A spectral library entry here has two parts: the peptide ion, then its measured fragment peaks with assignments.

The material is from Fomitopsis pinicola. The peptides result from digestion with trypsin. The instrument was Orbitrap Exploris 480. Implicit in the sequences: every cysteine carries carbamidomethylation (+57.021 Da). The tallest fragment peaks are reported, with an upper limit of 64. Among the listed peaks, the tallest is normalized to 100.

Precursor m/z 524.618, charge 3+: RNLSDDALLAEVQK
120.081; 33.6 | 124.286; 8.6 | 129.102; 30.8 y(1)-H2O |
130.087; 9.9 y(1)-NH3 | 136.076; 13.7 | 147.113; 13.5 y(1) |
174.336; 9.9 | 175.119; 20.6 | 178.053; 10.5 |
185.129; 11.3 internal-AL | 201.089; 16.4 internal-AE | 201.123; 10.3 internal-LS |
226.534; 76.6 | 226.566; 100.0 | 228.135; 10.4 internal-NL |
251.151; 14.4 | 258.144; 16.4 y(2)-NH3 | 275.172; 11.7 y(2) |
288.204; 25.1 | 313.191; 10.9 | 374.240; 14.7 y(3) |
388.655; 10.3 | 403.227; 12.0 | 442.564; 8.3 |
487.231; 8.7 | 503.285; 16.8 y(4) | 549.267; 12.0 |
574.220; 11.6 | 574.317; 56.2 y(5) | 586.296; 13.6 b(5) |
687.403; 42.2 y(6) | 701.321; 99.5 b(6) | 772.358; 85.3 b(7) |
857.451; 20.0 a(8) | 885.438; 54.9 b(8)
Certainty: high, 99%

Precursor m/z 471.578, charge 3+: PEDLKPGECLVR
120.081; 4.7 | 129.102; 92.2 | 129.114; 6.8 imm R |
131.081; 6.1 | 136.075; 4.2 | 156.102; 5.1 |
157.134; 7.8 | 159.077; 7.5 | 166.314; 3.6 |
171.113; 4.1 | 173.129; 6.3 | 175.119; 19.8 y(1) |
183.113; 12.6 | 185.130; 5.3 | 198.392; 3.7 |
199.108; 21.6 a(2) | 201.123; 46.9 | 210.897; 4.1 |
211.106; 4.8 | 226.537; 29.7 | 226.569; 16.7 |
227.102; 7.8 b(2) | 229.120; 11.0 | 242.186; 7.5 |
245.077; 7.2 | 254.149; 9.0 | 271.103; 11.2 |
272.164; 5.1 | 288.204; 8.2 | 324.194; 8.7 |
342.129; 14.4 b(3) | 346.759; 3.8 | 376.780; 3.7 |
376.889; 11.0 | 377.836; 4.1 | 378.889; 5.9 |
394.900; 9.5 | 415.712; 7.8 y(7)++ | 421.670; 6.0 |
430.673; 10.9 | 453.827; 6.0 | 455.213; 4.9 b(4) |
469.204; 15.1 | 531.289; 21.6 | 547.301; 10.5 y(4) |
564.294; 5.5 | 572.452; 4.6 | 585.302; 6.0 y(10)-NH3++ |
600.245; 9.6 | 602.326; 52.4 | 648.833; 6.7 |
649.333; 8.0 y(11)-H2O++ | 650.315; 5.4 | 658.335; 8.1 y(11)++ |
671.281; 10.2 | 715.409; 49.8 | 716.426; 7.9 |
733.367; 17.6 y(6) | 813.405; 4.4 | 830.418; 100.0 y(7) |
867.439; 3.9 | 895.462; 4.1 | 1226.426; 4.4
Certainty: high, 99%

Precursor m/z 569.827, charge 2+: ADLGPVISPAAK
120.081; 9.3 | 127.086; 17.4 internal-GP-CO | 129.102; 21.2 y(1)-H2O |
130.086; 14.6 y(1)-NH3 | 136.076; 9.7 | 141.066; 9.3 |
143.118; 7.4 internal-LG-CO | 147.113; 17.4 y(1) | 155.081; 35.2 internal-GP |
159.076; 18.9 a(2) | 169.097; 7.1 internal-PA | 169.134; 66.9 internal-PV-CO |
171.113; 11.7 internal-LG | 175.119; 7.2 | 187.071; 29.9 b(2) |
197.128; 38.4 internal-PV | 201.123; 19.7 y(2)-NH3 | 218.150; 13.2 y(2) |
226.155; 8.9 | 226.539; 29.9 | 226.570; 13.0 |
229.120; 6.4 internal-DL | 240.135; 11.3 internal-PAA | 244.094; 10.1 |
254.151; 29.0 internal-GPV | 256.130; 6.4 internal-SPA | 266.150; 15.7 |
268.166; 6.1 internal-LGP | 272.160; 6.4 a(3) | 286.140; 11.2 internal-DLG |
300.157; 15.9 b(3) | 310.212; 6.6 internal-PVI | 311.172; 9.1 |
314.135; 15.9 | 327.167; 14.1 internal-SPAA | 339.238; 10.5 |
357.177; 14.7 b(4) | 367.232; 7.7 internal-LGPV | 368.230; 7.2 y(4)-H2O |
373.205; 7.6 | 386.239; 97.8 y(4) | 391.742; 69.6 y(8)++ |
397.243; 8.4 internal-PVIS | 420.254; 9.1 y(9)++ | 473.272; 80.4 y(5) |
586.356; 100.0 y(6) | 588.308; 8.3 | 589.309; 15.8 |
631.355; 9.5 | 636.372; 6.2 | 685.424; 44.9 y(7) |
743.380; 12.5 | 752.386; 6.5 | 778.418; 10.1 |
782.477; 99.3 y(8) | 782.651; 6.3 | 811.913; 6.2 |
823.415; 8.1 | 837.449; 6.5 | 839.497; 98.9 y(9) |
855.932; 6.1 | 879.469; 7.7 | 952.582; 10.7 y(10) |
1012.029; 8.6
Certainty: high, 99%